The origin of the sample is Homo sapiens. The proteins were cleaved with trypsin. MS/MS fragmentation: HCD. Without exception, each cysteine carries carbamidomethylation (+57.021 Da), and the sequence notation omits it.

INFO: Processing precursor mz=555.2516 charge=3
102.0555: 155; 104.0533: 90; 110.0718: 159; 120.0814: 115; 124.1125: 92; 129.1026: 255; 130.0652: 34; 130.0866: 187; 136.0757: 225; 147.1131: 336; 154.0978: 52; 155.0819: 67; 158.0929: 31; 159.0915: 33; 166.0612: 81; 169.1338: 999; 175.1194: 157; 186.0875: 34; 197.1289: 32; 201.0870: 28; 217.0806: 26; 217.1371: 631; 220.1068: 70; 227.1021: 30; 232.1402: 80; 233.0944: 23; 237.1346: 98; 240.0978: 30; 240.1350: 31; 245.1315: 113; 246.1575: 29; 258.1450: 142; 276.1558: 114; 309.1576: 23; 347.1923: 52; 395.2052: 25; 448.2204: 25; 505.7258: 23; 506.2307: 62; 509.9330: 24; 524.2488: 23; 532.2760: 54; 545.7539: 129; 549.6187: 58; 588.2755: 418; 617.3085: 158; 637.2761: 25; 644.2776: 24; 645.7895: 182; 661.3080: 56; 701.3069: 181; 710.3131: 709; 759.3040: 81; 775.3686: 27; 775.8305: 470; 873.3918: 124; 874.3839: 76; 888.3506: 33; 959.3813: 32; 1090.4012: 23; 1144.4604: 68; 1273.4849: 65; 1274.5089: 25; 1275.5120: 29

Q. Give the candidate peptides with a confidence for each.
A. LMEN(+0.98)GRWDEANAEK, probability 0.99

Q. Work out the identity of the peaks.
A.
y_1 147.1131
y_2 276.1558
y_3 347.1923
y_5 532.2760
y_10++ 588.2755
y_11++ 645.7895
y_12++ 710.3131
y_13++ 775.8305
b_2 245.1315
y_1-H2O 129.1026
y_1-NH3 130.0866
y_2-H2O 258.1450
y_11-NH3++ 637.2761
y_12-H2O++ 701.3069
a_2 217.1371
int(AN-CO) 158.0929
int(AN) 186.0875
int(EA) 201.0870
imm. E 102.0555
imm. M 104.0533
imm. W 159.0915

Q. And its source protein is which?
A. Oxysterol-binding protein 1 (OSBP, P22059), residues 723 to 736.

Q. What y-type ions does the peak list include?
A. y1, y2, y3, y5, y10, y11, y12 and y13.

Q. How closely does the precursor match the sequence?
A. Calc. m/z 555.2509, error +1.3 ppm.

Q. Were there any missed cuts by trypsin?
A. The chain stayed uncut after R6, which makes 1.